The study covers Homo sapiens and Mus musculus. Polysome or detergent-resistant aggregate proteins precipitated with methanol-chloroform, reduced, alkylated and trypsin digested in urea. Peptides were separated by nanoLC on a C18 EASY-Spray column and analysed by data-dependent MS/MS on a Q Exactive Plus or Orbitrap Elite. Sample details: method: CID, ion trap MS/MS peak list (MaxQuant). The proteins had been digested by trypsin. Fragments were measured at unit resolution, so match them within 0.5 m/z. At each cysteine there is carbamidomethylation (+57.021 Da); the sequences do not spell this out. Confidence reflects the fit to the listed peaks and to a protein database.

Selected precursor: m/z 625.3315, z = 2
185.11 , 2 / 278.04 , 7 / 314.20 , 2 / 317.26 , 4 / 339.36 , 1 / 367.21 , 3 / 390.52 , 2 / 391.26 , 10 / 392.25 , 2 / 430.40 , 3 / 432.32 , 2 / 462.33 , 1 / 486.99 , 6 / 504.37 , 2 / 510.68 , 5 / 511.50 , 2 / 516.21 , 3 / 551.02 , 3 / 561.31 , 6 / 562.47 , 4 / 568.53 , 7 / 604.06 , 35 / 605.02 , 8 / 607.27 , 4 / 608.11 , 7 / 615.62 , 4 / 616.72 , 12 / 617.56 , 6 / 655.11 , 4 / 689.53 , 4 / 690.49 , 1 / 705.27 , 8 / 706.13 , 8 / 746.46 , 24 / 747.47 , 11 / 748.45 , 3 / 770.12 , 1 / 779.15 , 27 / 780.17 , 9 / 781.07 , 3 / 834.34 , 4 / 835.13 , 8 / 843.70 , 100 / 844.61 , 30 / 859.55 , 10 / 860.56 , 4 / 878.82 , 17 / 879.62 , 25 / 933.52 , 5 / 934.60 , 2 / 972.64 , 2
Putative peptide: [Carbamyl]-AYLLGKEDAAR
How sure: leaning, 80%
Not ruled out: nothing close
Measured neutral mass: 1248.648 Da
Fragment assignments:
278.04  b2
317.26  y3
391.26  b3
392.25  b3 iso1
430.40  y8++
432.32  y4
486.99  y9++
568.53  y10++
746.46  y7
747.47  y7 iso1
859.55  y8
860.56  y8 iso1
933.52  b8
934.60  b8 iso1